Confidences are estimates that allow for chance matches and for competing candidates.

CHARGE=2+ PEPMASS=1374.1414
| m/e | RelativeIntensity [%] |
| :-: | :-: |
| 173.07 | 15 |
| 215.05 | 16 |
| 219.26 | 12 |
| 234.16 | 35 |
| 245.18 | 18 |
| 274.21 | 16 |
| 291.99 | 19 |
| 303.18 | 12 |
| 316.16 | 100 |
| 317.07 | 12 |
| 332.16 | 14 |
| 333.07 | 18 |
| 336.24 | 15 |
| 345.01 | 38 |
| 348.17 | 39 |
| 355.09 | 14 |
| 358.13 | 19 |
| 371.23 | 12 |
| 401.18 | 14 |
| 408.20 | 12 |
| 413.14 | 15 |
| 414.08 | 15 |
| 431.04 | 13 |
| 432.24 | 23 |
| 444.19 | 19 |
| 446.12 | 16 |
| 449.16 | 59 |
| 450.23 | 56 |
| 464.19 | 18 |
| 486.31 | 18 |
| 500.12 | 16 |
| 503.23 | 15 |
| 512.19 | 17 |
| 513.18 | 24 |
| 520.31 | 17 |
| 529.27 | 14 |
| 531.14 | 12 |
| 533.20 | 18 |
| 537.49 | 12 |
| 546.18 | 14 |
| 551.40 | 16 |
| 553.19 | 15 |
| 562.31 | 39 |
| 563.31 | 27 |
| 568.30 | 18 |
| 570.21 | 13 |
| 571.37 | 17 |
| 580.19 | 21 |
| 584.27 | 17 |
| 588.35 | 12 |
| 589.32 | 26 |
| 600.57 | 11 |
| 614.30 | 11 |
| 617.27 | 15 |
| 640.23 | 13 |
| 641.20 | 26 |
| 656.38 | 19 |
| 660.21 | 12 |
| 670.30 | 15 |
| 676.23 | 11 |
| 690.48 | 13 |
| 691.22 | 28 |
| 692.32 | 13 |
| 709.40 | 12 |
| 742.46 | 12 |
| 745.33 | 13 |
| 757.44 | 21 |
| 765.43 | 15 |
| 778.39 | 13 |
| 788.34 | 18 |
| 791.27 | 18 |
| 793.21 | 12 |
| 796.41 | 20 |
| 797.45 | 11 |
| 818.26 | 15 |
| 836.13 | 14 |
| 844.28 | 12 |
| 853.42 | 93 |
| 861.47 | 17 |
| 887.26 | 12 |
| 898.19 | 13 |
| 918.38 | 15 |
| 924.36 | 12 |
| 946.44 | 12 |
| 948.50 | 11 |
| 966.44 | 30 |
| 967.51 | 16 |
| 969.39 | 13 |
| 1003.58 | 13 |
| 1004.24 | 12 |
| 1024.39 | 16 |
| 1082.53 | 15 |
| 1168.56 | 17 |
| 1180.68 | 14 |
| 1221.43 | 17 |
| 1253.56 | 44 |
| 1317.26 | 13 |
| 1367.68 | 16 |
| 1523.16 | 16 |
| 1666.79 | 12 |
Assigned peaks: 234.16 y2+; 348.17 y3+; 449.16 y4+; 562.31 y5+; 709.40 y6+; 796.41 y7+; 853.42 y8+; 966.44 y9+; 1253.56 y12+; 245.18 b2+; 316.16 b3+; 589.32 b5+; 791.27 b7+; 1082.53 b9+; 1666.79 b15+; 432.24 y4-NH3+; 778.39 y7-H2O+; 948.50 y9-H2O+; 401.18 a4+; 797.45 y7+ isotope; 967.51 y9+ isotope
Likeliest peptide: MIALC[+57.0215]TTC[+57.0215]MAEVIGDDLGSFITNSK
Chance of being right: 99%
Not ruled out: none
Modifications: carbamidomethylation on C5 and carbamidomethylation on C8 | Calculated monoisotopic mass: 2746.2686 Da | Bond coverage: 15 of 24 | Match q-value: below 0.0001 | Taxon: Trichodesmium erythraeum

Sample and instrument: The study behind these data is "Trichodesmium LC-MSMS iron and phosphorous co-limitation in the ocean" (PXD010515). The sample was sourced from Trichodesmium erythraeum IMS101. Recorded for this sample: strain: IMS101. Digestion: trypsin. Data acquired on Orbitrap Fusion. Low-resolution MS/MS; allow 0.5 m/z on fragment masses.